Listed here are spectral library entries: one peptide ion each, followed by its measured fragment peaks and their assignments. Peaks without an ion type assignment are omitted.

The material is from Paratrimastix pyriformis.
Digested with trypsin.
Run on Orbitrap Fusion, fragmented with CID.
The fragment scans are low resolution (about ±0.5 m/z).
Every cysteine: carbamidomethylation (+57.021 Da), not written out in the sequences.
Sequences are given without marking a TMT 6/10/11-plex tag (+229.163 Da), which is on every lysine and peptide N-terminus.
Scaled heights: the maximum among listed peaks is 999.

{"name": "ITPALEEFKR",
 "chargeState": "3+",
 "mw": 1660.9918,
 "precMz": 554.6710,
 "ms2": [[404.8, 999, "y4++"], [660.4, 533, "y9++"], [609.9, 442, "y8++"], [340.4, 420, "y3++"], [612.4, 419, "b4"], [744.4, 417, "b9++"], [854.5, 329, "b6"], [444.3, 207, "b2"], [613.3, 204, "b4 isotope"], [725.5, 200, "b5"], [343.3, 155, "b1"], [983.6, 131, "b7"], [515.4, 126, "y2-NH3"], [662.4, 81, "y3-NH3"], [175.1, 65, "y1"], [525.9, 62, "y6++"]]}
Conf.: 0.99

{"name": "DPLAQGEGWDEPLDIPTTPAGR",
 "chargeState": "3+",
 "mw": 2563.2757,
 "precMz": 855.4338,
 "ms2": [[699.3, 999, "y7"], [933.8, 566, "b15++"], [400.2, 207, "y4"], [877.1, 163, "b14++"], [877.8, 149, "y16++"], [1074.5, 134, "b18-H2O++ or b18-NH3++"], [754.4, 109, "b5"], [1427.8, 109, "b11"], [813.4, 107, "y15++"], [626.4, 105, "b4"], [714.6, 86, "b11++"], [940.6, 83, "b7"], [569.3, 76, "y11++"], [555.3, 75, "b3"], [1137.6, 65, "y11"], [755.4, 59, "b5 isotope"], [1183.6, 59, "b9"], [812.4, 57, "y8"], [941.6, 46, "b7 isotope"], [345.3, 35, "b1"], [997.5, 34, "b8"], [627.4, 34, "b4 isotope"], [501.4, 27, "y5"]]}
Conf.: 0.99

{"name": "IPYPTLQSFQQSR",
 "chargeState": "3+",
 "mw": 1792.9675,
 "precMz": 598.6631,
 "ms2": [[448.8, 999, "b6-H2O++"], [752.3, 665, "y6"], [565.3, 517, "b8++"], [512.9, 433, "b7-H2O++"], [880.5, 380, "y7"], [665.3, 374, "y5"], [518.3, 316, "y4"], [592.8, 293, "parent-H2O+++"], [801.6, 285, "b12-H2O++ or b5"], [603.4, 266, "b3"], [810.5, 254, "b12++"], [767.0, 196, "b11++"], [390.3, 172, "y3"], [783.5, 170, "b5-H2O"], [457.9, 147, "b6++"], [497.4, 142, "y8++"], [262.1, 109, "y2"], [753.4, 108, "y6 isotope"], [343.3, 103, "b1"]]}
Conf.: 0.99

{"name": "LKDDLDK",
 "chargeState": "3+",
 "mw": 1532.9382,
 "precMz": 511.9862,
 "ms2": [[465.9, 999, "b4++"], [408.3, 611, "b3++"], [604.4, 427, "y3"], [579.9, 340, "b6++"], [719.5, 257, "y4"], [376.3, 232, "y1"], [596.4, 83, "y6++"], [491.2, 76, "y2"], [605.6, 38, "y3 isotope"], [350.8, 33, "b2++"], [377.3, 28, "y1 isotope"], [522.5, 27, "b5++"]]}
Conf.: 0.99

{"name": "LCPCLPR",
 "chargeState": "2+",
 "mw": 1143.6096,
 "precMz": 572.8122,
 "ms2": [[802.3, 999, "y6"], [873.5, 929, "b5"], [503.3, 701, "b2"], [642.3, 612, "y5"], [343.2, 448, "b1"], [760.3, 350, "b4"], [563.6, 335, "parent-H2O++"], [845.4, 251, "a5"], [315.4, 250, "a1"], [970.5, 173, "b6"], [272.2, 162, "y2"], [475.3, 112, "a2"], [175.1, 95, "y1"], [785.4, 88, "y6-NH3"], [732.4, 54, "a4"], [385.4, 50, "y3"]]}
Conf.: 0.95